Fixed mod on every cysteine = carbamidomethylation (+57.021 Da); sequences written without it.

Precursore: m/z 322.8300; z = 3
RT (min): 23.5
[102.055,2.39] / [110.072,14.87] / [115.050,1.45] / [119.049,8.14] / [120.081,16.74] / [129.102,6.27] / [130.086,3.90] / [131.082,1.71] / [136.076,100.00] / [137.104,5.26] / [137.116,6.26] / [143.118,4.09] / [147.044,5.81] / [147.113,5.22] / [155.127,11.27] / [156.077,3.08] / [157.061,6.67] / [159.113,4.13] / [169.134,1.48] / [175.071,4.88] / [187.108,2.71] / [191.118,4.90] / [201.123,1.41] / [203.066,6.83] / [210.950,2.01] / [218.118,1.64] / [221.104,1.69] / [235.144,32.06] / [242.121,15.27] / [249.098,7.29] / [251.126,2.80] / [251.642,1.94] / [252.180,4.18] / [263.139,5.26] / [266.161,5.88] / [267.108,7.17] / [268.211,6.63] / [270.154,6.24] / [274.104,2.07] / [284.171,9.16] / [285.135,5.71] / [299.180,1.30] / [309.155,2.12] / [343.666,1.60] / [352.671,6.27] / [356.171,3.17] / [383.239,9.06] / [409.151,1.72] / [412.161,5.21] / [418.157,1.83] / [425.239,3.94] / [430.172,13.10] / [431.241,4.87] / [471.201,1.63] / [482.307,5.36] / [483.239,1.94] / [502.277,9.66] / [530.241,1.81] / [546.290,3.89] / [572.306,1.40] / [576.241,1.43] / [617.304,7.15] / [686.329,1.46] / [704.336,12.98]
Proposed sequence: YVSDAFHK - 90%
PTMs: none; Molecular formula: C45H63N11O13; Theoretical neutral mass: 965.4607 Da; Organism: Homo sapiens; Measured neutral mass: 965.468 Da; Residues whose order the peaks leave open: Y1-V2
Explained peaks: 147.113 [y(1) +K]; 284.171 [y(2) +H]; 431.241 [y(3) +F]; 502.277 [y(4) +A]; 251.642 [y(4)++]; 617.304 [y(5) +D]; 309.155 [y(5)++]; 704.336 [y(6) +S]; 352.671 [y(6)++]; 263.139 [b(2) +YV]; 129.102 [y(1)-H2O]; 130.086 [y(1)-NH3]; 266.161 [y(2)-H2O]; 686.329 [y(6)-H2O]; 343.666 [y(6)-H2O++]; 235.144 [a(2)]; 159.113 [internal-VS-CO]; 175.071 [internal-SD-CO]; 187.108 [internal-VS]; 203.066 [internal-SD]; 274.104 [internal-SDA]; 285.135 [internal-FH]; 356.171 [internal-AFH]; 471.201 [internal-DAFH]; 110.072 [immonium H]; 120.081 [immonium F]; 136.076 [immonium Y]

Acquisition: Sample from Homo sapiens. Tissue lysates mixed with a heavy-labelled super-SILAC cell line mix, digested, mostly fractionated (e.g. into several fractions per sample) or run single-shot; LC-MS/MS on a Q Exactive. Spectra were acquired by HCD fragmentation.